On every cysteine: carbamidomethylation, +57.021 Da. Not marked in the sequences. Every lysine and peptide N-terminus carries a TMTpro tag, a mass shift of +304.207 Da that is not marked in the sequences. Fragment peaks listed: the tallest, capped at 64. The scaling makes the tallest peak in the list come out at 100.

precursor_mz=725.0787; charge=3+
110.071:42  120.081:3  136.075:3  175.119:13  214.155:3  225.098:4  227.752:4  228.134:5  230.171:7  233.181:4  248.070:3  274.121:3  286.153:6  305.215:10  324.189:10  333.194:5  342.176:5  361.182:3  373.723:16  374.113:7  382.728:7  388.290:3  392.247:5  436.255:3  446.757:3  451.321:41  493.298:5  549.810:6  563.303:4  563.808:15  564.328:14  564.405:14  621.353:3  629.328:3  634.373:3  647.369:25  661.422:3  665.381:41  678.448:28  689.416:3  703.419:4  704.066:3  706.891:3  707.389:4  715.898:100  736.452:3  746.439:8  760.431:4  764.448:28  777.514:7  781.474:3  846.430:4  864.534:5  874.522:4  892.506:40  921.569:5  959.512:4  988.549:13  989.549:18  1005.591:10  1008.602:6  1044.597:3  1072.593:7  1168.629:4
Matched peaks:
451.321  y1 +K
564.405  y2 +L
678.448  y3 +N
777.514  y4 +V
921.569  y6 +GS
1008.602  y7 +S
1168.629  y8 +C
392.247  b1 +S
493.298  b2 +T
564.328  b3 +A
665.381  b4 +T
764.448  b5 +V
892.506  b6 +Q
1005.591  b7 +I
661.422  y3-NH3
647.369  b4-H2O
746.439  b5-H2O
736.452  a5
228.134  int VQ
248.070  int CS
274.121  int IC
305.215  cleaved tag
Candidate sequences:
#1 STATVQICSGSVNLK, probability 99%
Modified residues: only the fixed ones
Formula: C80[13C]14H163N21[15N]4O30S
Matched intensity: 46%
Backbone bonds with an ion: 13 of 14
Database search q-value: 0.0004
Observed mass: 2172.214 Da

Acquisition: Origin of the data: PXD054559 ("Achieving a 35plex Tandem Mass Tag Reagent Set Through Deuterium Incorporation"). The biological source of the sample is Homo sapiens. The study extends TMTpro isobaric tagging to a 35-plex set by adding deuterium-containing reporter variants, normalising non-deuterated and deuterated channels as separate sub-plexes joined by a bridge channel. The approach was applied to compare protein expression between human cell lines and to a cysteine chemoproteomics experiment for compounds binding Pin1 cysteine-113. Sample details: material: cells. Digestion of the proteins employed trypsin. Method used for fragmentation: HCD.